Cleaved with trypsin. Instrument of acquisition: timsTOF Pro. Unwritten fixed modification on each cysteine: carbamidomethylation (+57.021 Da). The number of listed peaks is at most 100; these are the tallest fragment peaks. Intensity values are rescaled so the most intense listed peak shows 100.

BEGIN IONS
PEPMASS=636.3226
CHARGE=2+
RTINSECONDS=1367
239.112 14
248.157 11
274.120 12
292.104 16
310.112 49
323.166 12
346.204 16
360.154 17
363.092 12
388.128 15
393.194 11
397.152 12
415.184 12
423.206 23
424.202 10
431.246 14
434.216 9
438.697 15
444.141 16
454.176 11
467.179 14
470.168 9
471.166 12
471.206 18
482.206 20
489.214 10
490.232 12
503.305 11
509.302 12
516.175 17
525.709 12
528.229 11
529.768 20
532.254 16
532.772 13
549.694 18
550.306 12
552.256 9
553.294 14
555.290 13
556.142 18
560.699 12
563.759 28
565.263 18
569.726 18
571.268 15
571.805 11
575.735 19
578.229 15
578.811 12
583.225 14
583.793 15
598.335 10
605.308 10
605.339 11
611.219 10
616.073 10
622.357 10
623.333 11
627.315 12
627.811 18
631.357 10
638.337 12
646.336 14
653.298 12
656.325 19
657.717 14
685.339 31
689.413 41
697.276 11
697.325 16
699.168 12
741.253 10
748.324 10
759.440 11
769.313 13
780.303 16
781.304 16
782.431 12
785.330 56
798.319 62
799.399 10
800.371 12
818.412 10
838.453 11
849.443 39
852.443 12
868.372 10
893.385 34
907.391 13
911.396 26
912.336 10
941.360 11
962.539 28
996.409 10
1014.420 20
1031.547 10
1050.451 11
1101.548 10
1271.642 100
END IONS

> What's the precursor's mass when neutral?
By the relation M = (m/z − 1.00728) × 2, M is 1270.631 Da.

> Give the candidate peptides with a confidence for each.
DGHICGGTIITK
Match probability: 0.99
Other contenders: none

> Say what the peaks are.
248.157  y_2
292.104  b_3-H2O
310.112  b_3
423.206  b_4
550.306  y_10²⁺
578.811  y_11²⁺
583.225  b_5
627.315  prec-H2O²⁺
627.811  prec-NH3²⁺
689.413  y_7
697.276  b_7
780.303  b_8-H2O
781.304  b_8-H2O iso1
798.319  b_8
849.443  y_8
893.385  b_9-H2O
911.396  b_9
962.539  y_9
1271.642  prec

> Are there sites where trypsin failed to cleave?
Count: 0.